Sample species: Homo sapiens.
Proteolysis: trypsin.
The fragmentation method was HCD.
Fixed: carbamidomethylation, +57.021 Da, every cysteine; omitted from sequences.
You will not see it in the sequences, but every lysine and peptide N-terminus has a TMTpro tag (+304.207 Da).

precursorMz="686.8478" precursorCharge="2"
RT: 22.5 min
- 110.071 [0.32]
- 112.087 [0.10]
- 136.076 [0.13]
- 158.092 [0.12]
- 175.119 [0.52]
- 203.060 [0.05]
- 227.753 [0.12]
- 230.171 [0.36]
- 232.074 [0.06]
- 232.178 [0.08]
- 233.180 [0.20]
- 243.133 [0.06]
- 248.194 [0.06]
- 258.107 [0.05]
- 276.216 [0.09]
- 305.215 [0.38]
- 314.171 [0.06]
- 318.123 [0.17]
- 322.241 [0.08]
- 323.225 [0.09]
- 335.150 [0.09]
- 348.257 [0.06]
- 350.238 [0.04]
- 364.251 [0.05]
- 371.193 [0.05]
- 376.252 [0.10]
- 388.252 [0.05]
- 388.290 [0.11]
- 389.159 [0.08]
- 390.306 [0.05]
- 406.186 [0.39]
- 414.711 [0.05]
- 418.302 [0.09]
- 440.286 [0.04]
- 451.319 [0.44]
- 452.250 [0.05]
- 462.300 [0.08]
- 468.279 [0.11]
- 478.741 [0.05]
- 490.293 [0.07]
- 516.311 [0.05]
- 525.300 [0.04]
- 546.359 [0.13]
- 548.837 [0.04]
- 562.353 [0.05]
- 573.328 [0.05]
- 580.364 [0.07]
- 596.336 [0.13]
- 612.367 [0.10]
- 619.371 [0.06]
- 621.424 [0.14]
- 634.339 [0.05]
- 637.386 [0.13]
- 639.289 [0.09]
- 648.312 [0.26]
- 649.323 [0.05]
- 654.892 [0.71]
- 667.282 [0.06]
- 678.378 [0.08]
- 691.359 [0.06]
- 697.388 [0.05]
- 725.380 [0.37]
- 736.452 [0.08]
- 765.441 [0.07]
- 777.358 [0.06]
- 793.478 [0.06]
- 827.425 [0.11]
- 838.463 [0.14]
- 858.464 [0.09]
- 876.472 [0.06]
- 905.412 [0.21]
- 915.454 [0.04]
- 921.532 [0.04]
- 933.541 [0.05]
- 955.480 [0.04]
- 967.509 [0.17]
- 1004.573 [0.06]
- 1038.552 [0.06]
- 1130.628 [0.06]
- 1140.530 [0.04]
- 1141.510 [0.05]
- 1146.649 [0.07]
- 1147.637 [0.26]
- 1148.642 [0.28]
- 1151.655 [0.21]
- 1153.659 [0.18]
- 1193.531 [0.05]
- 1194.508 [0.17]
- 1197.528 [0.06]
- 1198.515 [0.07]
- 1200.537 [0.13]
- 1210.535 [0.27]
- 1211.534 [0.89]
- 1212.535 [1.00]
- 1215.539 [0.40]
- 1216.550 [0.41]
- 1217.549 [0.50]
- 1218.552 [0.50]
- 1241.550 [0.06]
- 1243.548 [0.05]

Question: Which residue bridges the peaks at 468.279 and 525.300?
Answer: With a residue mass of 57.021, glycine (G) matches the gap of 57.021.

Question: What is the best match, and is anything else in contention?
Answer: YGAELEACR [0.99]

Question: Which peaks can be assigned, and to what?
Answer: 112.087 (Imm-R-NH3) | 136.076 (Imm-Y) | 158.092 (y1-NH3) | 175.119 (y1) | 258.107 (int(GAE)) | 305.215 (tag ion) | 314.171 (int(AEL)) | 318.123 (y2-NH3) | 335.150 (y2) | 371.193 (int(GAEL)) | 389.159 (y3-NH3) | 406.186 (y3) | 440.286 (a1) | 468.279 (b1) | 525.300 (b2) | 596.336 (b3) | 648.312 (y5) | 697.388 (a4) | 725.380 (b4) | 777.358 (y6) | 838.463 (b5) | 905.412 (y8) | 967.509 (b6) | 1038.552 (b7)

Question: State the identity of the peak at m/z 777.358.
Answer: At m/z 777.358: y6, corresponding to the last 6 residues (ELEACR), charge 1+.

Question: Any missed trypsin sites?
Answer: Zero missed sites.

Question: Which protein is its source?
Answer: Mitochondrial potassium channel ATP-binding subunit (ABCB8, Q9NUT2), residues 357 to 365.

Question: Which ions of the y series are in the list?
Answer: y1, y2, y3, y5, y6 and y8.